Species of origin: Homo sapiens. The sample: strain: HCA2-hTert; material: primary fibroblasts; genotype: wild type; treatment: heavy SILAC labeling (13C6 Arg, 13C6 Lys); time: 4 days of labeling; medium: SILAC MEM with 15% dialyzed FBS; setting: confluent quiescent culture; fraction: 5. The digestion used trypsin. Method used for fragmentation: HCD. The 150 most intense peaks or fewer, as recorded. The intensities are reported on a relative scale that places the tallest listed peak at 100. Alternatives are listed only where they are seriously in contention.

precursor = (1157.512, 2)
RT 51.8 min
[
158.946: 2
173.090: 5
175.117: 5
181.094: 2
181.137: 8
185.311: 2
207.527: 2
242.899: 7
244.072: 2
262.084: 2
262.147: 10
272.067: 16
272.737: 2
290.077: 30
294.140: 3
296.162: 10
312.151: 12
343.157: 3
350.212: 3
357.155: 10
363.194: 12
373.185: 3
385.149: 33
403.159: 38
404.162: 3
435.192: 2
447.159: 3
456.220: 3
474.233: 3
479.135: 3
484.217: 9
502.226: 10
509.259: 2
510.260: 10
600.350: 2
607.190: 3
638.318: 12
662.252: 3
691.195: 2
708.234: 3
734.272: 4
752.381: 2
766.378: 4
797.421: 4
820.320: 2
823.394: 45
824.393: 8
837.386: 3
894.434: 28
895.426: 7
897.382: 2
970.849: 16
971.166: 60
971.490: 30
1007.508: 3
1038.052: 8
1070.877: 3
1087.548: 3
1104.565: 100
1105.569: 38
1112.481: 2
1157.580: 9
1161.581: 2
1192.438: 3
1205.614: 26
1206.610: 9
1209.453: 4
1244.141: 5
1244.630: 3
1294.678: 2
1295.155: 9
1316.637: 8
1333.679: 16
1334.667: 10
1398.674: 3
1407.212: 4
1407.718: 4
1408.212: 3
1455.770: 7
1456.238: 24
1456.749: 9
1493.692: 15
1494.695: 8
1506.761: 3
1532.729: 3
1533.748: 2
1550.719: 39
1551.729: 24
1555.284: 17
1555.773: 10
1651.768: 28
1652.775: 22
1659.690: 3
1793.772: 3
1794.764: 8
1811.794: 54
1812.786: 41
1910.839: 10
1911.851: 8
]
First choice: EC[+57.0215]LVC[+57.0215]TGC[+57.0215]QTPLAGQQFTSR picked at isotope +1 [high]
Mods: carbamidomethylation on C2, carbamidomethylation on C5 and carbamidomethylation on C8
Chemical formula: C94H153N29O33S3
Calculated mass: 2312.0348 Da
Organism: Homo sapiens
Stretches of unproven order: E1-C2
Interpreted peaks: 175.117 = y_1 | 262.147 = y_2 | 363.194 = y_3 | 510.260 = y_4 | 638.318 = y_5 | 766.378 = y_6 | 823.394 = y_7 | 894.434 = y_8 | 1007.508 = y_9 | 1104.565 = y_10 | 1205.614 = y_11 | 1333.679 = y_12 | 1493.692 = y_13 | 1550.719 = y_14 | 1651.768 = y_15 | 1811.794 = y_16 | 290.077 = b_2 | 403.159 = b_3 | 502.226 = b_4 | 662.252 = b_5 | 820.320 = b_7 | 1209.453 = b_10 | 1087.548 = y_10-NH3 | 1316.637 = y_12-NH3 | 1793.772 = y_16-H2O | 1794.764 = y_16-NH3 | 272.067 = b_2-H2O | 385.149 = b_3-H2O | 484.217 = b_4-H2O | 1192.438 = b_10-NH3 | 262.084 = a_2 | 474.233 = a_4 | 373.185 = internal C[+57.0215]LV | 447.159 = internal TGC[+57.0215]Q | 479.135 = internal C[+57.0215]TGC[+57.0215] | 404.162 = b_3 isotope | 824.393 = y_7 isotope | 1105.569 = y_10 isotope | 1206.610 = y_11 isotope | 1494.695 = y_13 isotope | 1551.729 = y_14 isotope | 1652.775 = y_15 isotope | 1812.786 = y_16 isotope